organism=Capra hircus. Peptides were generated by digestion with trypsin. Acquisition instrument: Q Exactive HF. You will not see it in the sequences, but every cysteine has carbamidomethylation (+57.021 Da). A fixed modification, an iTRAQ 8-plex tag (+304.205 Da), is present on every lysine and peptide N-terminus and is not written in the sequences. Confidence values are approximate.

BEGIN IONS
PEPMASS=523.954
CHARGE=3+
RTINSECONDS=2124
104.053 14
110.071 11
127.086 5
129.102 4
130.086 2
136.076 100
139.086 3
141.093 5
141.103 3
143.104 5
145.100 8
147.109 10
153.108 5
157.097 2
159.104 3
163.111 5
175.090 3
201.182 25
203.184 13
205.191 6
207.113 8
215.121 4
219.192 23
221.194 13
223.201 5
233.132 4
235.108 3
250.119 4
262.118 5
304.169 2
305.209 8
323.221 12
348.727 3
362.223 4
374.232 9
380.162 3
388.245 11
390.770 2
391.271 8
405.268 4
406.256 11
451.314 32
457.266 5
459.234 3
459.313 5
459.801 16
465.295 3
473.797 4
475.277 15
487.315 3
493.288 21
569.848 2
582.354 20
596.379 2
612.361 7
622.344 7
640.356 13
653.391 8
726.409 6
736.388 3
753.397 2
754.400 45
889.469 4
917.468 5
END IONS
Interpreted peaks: 136.076 (imm Y); 754.400 (b4); 451.314 (y1); 493.288 (b2); 582.354 (y2); 475.277 (b2-H2O); 104.053 (imm M); 640.356 (b3); 406.256 (b1); 207.113 (internal SF-CO); 305.209 (tag ion); 653.391 (y3); 612.361 (a3); 622.344 (b3-H2O); 917.468 (b5); 262.118 (internal FN); 889.469 (a5); 736.388 (b4-H2O); 465.295 (a2); 235.108 (internal SF)
Candidates:
  TSFNYAMK (99%)
Mods: only the fixed ones
Formula: C57[13C]14H112N16[15N]2O19S
Theoretical neutral mass: 1568.8482 Da
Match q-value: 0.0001
Neutral mass: 1568.840 Da